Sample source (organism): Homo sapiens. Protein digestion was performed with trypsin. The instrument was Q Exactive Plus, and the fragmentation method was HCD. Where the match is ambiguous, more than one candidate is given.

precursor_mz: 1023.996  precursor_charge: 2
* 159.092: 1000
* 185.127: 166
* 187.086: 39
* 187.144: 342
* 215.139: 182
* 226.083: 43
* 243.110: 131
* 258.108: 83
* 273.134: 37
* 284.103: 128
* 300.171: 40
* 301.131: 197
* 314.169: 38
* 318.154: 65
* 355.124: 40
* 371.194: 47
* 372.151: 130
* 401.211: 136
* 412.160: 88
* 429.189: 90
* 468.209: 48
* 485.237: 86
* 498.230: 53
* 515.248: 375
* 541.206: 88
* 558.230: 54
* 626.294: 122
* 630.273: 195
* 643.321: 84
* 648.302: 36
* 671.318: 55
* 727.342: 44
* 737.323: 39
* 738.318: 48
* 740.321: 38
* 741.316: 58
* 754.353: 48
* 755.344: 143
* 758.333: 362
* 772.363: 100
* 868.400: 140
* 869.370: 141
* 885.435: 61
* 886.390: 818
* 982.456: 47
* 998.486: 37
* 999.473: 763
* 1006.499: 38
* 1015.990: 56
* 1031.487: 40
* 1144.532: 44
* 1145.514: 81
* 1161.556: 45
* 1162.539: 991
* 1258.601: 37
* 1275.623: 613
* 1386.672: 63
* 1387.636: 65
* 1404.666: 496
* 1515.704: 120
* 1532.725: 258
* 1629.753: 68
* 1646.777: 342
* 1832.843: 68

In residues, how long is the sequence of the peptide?
Residues: 16.

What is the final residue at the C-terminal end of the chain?
That is arginine (R).

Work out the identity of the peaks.
W immonium (159.092) | y9 (1162.539) | y7 (886.390) | y8 (999.473) | y10 (1275.623) | y11 (1404.666) | y4 (515.248) | y6 (758.333) | b13 (1646.777) | a2 (187.144) | int(WN) (301.131) | y5 (630.273) | b2 (215.139) | y1 (185.127) | b6-NH3 (755.344) | y7-NH3 (869.370) | int(NQ) (243.110) | int(NQE) (372.151) | b5-NH3 (626.294) | b12-NH3 (1515.704) | b6 (772.363) | int(WNQ) (429.189) | int(NQEL) (485.237) | b5 (643.321) | int(QE) (258.108) | y9-NH3 (1145.514) | b13-NH3 (1629.753) | y14 (1832.843) | y11-NH3 (1387.636) | int(WNQE) (558.230) | b6-H2O (754.353) | int(QEL) (371.194) | y8-NH3 (982.456) | y9-H2O (1144.532) | b8-NH3 (1031.487) | int(LW) (300.171) | y6-H2O (740.321) | y2 (314.169) | y10-NH3 (1258.601) | int(WN-CO) (273.134)

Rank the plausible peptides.
TLWNQELYIQQDNSER(+10.01)
Match confidence: 0.99
Alternative assignments: n/a

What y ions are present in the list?
y1, y2, y4, y5, y6, y7, y8, y9, y10, y11 and y14.

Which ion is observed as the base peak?
The ion W immonium gives the peak at m/z 159.092; it corresponds to the immonium ion of tryptophan.

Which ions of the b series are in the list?
b2, b5, b6 and b13.

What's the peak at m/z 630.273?
At m/z 630.273 the ion is y5, which denotes the last 5 residues (DNSER), charge 1+.